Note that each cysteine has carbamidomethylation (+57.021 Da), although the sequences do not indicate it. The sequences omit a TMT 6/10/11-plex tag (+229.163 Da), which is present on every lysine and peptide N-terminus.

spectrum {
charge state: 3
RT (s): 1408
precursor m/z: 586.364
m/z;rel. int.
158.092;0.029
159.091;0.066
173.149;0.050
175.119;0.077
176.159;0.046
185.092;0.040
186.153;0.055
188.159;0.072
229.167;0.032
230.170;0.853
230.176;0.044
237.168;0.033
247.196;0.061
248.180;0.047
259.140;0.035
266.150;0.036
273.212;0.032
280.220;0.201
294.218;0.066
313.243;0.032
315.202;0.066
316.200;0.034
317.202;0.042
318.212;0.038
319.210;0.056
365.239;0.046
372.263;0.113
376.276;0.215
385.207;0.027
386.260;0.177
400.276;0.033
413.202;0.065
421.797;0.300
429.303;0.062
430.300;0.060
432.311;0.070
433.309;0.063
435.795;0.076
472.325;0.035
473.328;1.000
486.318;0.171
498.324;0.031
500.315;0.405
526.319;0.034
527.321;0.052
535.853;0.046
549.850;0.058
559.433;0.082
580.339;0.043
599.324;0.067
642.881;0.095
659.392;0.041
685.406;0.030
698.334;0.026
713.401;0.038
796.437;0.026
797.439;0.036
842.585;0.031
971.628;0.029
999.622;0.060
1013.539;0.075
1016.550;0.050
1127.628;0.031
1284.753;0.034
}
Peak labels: 376.28: y1 | 473.33: y2 | 237.17: y2^2 | 659.39: y4 | 294.22: b1^2 | 386.26: b3^2 | 435.80: b4^2 | 999.62: b5 | 500.32: b5^2 | 549.85: b6^2 | 1284.75: b8 | 642.88: b8^2 | 559.43: a1 | 971.63: a5 | 413.20: int. PSVE | 230.17: cleaved tag
Ranking:
* KPSVEVADPK (prob. 99%)
Intensity explained: 54%; Bonds covered: 7 of 9; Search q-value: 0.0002; From protein: Gamma-aminobutyric acid receptor subunit gamma-1 (Gabrg1, P23574); Location: 222-231; Measured neutral mass: 1756.070 Da

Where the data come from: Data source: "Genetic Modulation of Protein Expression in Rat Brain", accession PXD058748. The sample originates from Rattus norvegicus. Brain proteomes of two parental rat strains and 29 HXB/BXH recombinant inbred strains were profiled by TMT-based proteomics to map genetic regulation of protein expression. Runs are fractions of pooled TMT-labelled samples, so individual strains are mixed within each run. The sample: material: whole brain. Cleaved with trypsin. Spectra were acquired by HCD fragmentation; the instrument was Orbitrap Fusion.